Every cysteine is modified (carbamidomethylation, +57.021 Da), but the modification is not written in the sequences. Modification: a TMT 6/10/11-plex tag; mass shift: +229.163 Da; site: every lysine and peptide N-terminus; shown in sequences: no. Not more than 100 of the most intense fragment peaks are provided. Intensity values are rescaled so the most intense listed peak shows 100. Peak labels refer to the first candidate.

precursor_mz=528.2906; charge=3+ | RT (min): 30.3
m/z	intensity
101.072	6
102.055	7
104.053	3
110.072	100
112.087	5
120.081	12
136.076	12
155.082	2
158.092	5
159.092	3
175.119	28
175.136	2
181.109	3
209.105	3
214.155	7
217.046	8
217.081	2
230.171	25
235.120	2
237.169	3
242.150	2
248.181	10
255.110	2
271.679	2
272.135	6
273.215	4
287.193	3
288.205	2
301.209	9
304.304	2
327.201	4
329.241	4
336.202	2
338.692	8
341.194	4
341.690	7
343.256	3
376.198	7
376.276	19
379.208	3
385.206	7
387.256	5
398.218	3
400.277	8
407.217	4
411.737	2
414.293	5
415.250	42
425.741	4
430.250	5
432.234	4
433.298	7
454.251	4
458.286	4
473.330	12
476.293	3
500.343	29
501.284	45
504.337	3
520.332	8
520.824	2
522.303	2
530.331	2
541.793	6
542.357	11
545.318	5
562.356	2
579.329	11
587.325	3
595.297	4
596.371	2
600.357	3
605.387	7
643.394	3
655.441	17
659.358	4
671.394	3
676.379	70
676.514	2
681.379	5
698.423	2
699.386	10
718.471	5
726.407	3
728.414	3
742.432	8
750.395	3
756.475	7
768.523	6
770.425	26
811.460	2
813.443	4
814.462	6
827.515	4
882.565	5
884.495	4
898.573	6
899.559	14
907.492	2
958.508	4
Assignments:
175.119	y1
522.303	y4
579.329	y5
676.379	y6
338.692	y6^2
813.443	y7
407.217	y7^2
541.793	y10^2
329.241	b1
501.284	b3
699.386	b5
770.425	b6
907.492	b7
454.251	b7^2
158.092	y1-17
659.358	y6-17
398.218	y7-18^2
681.379	b5-18
671.394	a5
742.432	a6
155.082	int. PG
181.109	int. AH-28
209.105	int. AH
235.120	int. HP
110.072	immonium H
112.087	immonium R-17
120.081	immonium F
230.171	whole tag
Possible identities: {"VGDPTAHPGSLFR": "99%"}
Chemical formula: C68[13C]4H112N19[15N]O20
Calculated monoisotopic mass: 1581.8466 Da
Precursor mass error: +2.1 ppm
Share of listed intensity explained: 49%
Bonds covered: 8 of 12
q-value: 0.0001

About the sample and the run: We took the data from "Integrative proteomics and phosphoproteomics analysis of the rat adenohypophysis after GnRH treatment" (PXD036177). The sample was obtained from Rattus norvegicus. Recorded for this sample: material: adenohypophysis; multiplexed conditions: negative control and GnRH (gonadorelin) treated. Cleavage enzyme: trypsin. Instrument: Q Exactive HF (fragmentation by HCD).